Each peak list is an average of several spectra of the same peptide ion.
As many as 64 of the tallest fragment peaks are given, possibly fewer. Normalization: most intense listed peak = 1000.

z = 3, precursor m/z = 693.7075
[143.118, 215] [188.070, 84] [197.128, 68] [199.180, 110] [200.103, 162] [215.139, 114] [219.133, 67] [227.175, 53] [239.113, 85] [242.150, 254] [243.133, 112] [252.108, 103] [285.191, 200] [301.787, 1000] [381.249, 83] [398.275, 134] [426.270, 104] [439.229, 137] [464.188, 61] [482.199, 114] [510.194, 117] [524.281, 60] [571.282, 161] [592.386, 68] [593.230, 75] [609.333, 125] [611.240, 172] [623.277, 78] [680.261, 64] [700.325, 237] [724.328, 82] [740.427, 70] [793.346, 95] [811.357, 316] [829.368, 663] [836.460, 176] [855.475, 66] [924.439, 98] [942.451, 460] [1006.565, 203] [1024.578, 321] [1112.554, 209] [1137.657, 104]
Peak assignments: 219.13 is y2, 571.28 is y5, 700.33 is y6, 829.37 is y7, 942.45 is y8, 1112.55 is y10, 242.15 is b3, 426.27 is b5, 740.43 is b9, 1024.58 is b13, 1137.66 is b14, 439.23 is y4-H2O, 811.36 is y7-H2O, 924.44 is y8-H2O, 609.33 is b8-H2O, 836.46 is b11-H2O, 1006.57 is b13-H2O, 143.12 is a2, 398.28 is a5, 199.18 is int(LI-CO), 200.10 is int(GAA), 215.14 is int(IE-CO), 227.18 is int(LI), 239.11 is int(HT), 243.13 is int(IE), 252.11 is int(NH), 482.20 is int(ENHT), 510.19 is int(EENH)
Ranking:
1) IGAAIGSGIGGLGLIEENHTSL - high
Monoisotopic mass: 2078.1008 Da
Matched intensity: 69%
Cleavages seen: 10 of 21
Protein match: 3-oxoacyl-[acyl-carrier-protein] synthase 2 (fabF, P0AAI5)
Residues: 101-122
Species: Escherichia coli
Order not fixed by the main ion series: I1-A3, A4-I5, G6-I9, G10-L12, N18-T20, S21-L22

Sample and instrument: The sample under study is from Escherichia coli. The peptide ions were fragmented by HCD.